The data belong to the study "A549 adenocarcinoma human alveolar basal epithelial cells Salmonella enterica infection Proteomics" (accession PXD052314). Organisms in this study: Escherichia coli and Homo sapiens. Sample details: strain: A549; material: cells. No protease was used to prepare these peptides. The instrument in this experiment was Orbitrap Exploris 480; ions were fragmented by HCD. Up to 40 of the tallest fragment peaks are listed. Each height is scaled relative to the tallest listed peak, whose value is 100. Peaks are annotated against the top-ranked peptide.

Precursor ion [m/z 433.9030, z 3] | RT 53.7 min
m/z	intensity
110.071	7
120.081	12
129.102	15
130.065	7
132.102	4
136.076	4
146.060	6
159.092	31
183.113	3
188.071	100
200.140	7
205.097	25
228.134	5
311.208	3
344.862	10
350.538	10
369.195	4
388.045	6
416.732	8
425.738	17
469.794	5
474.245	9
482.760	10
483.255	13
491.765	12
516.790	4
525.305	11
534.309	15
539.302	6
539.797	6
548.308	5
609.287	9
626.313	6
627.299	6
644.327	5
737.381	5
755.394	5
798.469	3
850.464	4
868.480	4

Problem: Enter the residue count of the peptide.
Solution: A total of 10 residues.

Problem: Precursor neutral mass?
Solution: Using (m/z − 1.00728) × 3, the mass is 1298.687 Da.

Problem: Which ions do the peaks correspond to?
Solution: 205.097 = y1, 627.299 = b5, 755.394 = b6, 868.480 = b7, 491.765 = b8++, 548.308 = b9++, 609.287 = b5-H2O, 737.381 = b6-H2O, 369.195 = b6-H2O++, 850.464 = b7-H2O, 425.738 = b7-H2O++, 482.760 = b8-H2O++, 483.255 = b8-NH3++, 539.302 = b9-H2O++, 539.797 = b9-NH3++, 200.140 = int(LN-CO), 228.134 = int(LN), 110.071 = H immonium, 120.081 = F immonium, 159.092 = W immonium

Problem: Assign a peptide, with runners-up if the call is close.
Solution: EHRGFKLNIW
Confidence in the match: near certain, 99%